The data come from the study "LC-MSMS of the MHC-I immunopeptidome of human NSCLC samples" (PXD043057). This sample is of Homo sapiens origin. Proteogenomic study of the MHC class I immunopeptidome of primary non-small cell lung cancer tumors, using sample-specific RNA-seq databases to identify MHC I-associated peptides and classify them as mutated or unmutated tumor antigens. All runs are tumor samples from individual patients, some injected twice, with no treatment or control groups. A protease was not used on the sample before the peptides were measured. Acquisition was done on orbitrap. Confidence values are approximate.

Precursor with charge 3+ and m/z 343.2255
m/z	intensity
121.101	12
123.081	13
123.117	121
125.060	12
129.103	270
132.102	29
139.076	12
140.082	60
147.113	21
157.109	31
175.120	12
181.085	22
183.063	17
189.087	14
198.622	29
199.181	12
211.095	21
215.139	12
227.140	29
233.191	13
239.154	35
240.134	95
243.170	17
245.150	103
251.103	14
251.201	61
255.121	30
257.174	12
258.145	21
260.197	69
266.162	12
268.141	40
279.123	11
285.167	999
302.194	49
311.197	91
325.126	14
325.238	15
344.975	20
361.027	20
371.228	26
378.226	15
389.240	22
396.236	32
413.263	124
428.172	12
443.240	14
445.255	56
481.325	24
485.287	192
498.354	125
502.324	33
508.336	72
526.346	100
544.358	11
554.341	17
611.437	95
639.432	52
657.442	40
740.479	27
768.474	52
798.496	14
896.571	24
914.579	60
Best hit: RQKLLEKI (secure)
Precursor error: -0.3 ppm; Matched intensity: 56%; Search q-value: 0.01; Taxon: Homo sapiens; Precursor neutral mass: 1026.655 Da
Assigned peaks:
132.102  y1
198.622  b3-NH3(2+)
240.134  internal EK-H2O
243.170  y2-NH3
257.174  a2
258.145  internal EK
260.197  y2
268.141  b2-NH3
285.167  b2
371.228  y3-H2O
389.240  y3
396.236  b3-NH3
413.263  b3
498.354  a4
502.324  y4
508.336  b4-H2O
526.346  b4
611.437  a5
639.432  b5
740.479  a6
768.474  b6
896.571  b7